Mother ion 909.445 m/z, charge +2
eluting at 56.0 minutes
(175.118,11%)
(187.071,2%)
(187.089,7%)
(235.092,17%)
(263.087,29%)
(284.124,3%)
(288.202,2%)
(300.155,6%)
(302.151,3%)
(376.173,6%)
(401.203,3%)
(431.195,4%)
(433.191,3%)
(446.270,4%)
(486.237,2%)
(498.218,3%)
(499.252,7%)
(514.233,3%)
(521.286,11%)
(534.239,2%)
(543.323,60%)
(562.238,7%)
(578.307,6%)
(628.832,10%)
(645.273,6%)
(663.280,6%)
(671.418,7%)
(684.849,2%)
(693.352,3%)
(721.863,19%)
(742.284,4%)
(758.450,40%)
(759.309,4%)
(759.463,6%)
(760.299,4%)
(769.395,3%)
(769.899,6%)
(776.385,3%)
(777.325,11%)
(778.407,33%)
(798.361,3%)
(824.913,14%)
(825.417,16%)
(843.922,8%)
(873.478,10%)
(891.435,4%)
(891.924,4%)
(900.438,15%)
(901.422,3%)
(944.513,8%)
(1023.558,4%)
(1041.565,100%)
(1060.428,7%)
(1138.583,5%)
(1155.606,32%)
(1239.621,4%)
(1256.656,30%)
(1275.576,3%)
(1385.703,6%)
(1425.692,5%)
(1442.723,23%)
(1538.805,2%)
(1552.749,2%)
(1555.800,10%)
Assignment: MMLGETNPADSKPGTIR - 0.99
Modifications: none
Share of listed intensity explained: 87%
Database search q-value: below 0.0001
Protein match: Nucleoside diphosphate kinase (LOC100765627, G3HBD3)
Identified fragments:
(175.118,11%) <y1>
(187.071,2%) <internal-GE>
(187.089,7%) <n/a>
(235.092,17%) <a2>
(263.087,29%) <b2>
(284.124,3%) <internal-PAD>
(288.202,2%) <y2>
(300.155,6%) <internal-LGE>
(302.151,3%) <internal-MLG>
(376.173,6%) <b3>
(401.203,3%) <internal-LGET>
(431.195,4%) <internal-MLGE>
(433.191,3%) <b4>
(446.270,4%) <y4>
(486.237,2%) <n/a>
(498.218,3%) <n/a>
(499.252,7%) <internal-PADSK>
(514.233,3%) <n/a>
(521.286,11%) <y10^2>
(534.239,2%) <a5>
(543.323,60%) <y5>
(562.238,7%) <b5>
(578.307,6%) <y11^2>
(628.832,10%) <y12^2>
(645.273,6%) <b6-H2O>
(663.280,6%) <b6>
(671.418,7%) <y6>
(684.849,2%) <n/a>
(693.352,3%) <y13^2>
(721.863,19%) <y14^2>
(742.284,4%) <n/a>
(758.450,40%) <y7>
(759.309,4%) <b7-H2O>
(759.463,6%) <n/a>
(760.299,4%) <b7-NH3>
(769.395,3%) <y15-H2O^2>
(769.899,6%) <y15-H2O^2+i>
(776.385,3%) <n/a>
(777.325,11%) <b7>
(778.407,33%) <y15^2>
(798.361,3%) <n/a>
(824.913,14%) <n/a>
(825.417,16%) <n/a>
(843.922,8%) <y16^2>
(873.478,10%) <y8>
(891.435,4%) <n/a>
(891.924,4%) <n/a>
(900.438,15%) <precursor-H2O^2>
(901.422,3%) <n/a>
(944.513,8%) <y9>
(1023.558,4%) <y10-H2O>
(1041.565,100%) <y10>
(1060.428,7%) <n/a>
(1138.583,5%) <y11-NH3>
(1155.606,32%) <y11>
(1239.621,4%) <y12-NH3>
(1256.656,30%) <y12>
(1275.576,3%) <b12>
(1385.703,6%) <y13>
(1425.692,5%) <y14-NH3>
(1442.723,23%) <y14>
(1538.805,2%) <n/a>
(1552.749,2%) <n/a>
(1555.800,10%) <y15>

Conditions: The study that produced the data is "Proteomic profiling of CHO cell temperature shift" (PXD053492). Sampled organism(s): Cricetulus griseus. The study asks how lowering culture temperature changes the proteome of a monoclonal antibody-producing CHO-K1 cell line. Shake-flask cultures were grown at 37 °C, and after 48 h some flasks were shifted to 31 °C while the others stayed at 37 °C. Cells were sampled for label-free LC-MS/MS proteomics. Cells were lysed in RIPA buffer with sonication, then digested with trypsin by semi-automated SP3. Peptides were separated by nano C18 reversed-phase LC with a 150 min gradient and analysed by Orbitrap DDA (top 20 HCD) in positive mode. The sample: strain: CHO-K1 (monoclonal antibody producing); material: cells; medium: SFM-II; treatment: temperature shift to 31 °C. Proteins were digested with trypsin. Mass spectrometer Orbitrap Eclipse, fragmentation HCD.